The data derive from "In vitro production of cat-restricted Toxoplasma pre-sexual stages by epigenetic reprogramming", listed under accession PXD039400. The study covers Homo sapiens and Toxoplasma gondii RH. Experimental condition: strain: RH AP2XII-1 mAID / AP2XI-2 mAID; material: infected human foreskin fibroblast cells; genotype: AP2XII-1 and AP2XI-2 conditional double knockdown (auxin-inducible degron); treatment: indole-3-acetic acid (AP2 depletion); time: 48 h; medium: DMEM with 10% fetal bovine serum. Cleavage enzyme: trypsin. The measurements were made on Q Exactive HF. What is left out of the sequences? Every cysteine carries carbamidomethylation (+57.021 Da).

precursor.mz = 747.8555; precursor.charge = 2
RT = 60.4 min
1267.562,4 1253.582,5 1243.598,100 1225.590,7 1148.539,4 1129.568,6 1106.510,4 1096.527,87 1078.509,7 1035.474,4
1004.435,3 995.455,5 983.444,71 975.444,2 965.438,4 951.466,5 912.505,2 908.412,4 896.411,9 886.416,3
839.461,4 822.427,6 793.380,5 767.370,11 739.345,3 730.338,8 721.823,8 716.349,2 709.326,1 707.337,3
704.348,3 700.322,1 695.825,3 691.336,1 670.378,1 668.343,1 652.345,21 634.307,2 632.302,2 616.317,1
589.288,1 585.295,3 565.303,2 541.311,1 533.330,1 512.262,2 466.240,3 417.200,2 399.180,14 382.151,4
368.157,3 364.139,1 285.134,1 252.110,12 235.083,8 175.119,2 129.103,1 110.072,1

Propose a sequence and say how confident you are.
{"NHFISEDSAATFR": "99%"}

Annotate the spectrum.
immonium H (110.07); y1 (175.12); b2-NH3 (235.08); b2 (252.11); internal HF (285.13); b3-NH3 (382.15); b3 (399.18); b4 (512.26); y6 (652.35); p-NH3++ (739.35); y7 (767.37); y8 (896.41); y9-H2O (965.44); y9 (983.44); y10-H2O (1078.51); y10 (1096.53); y11-H2O (1225.59); y11 (1243.60)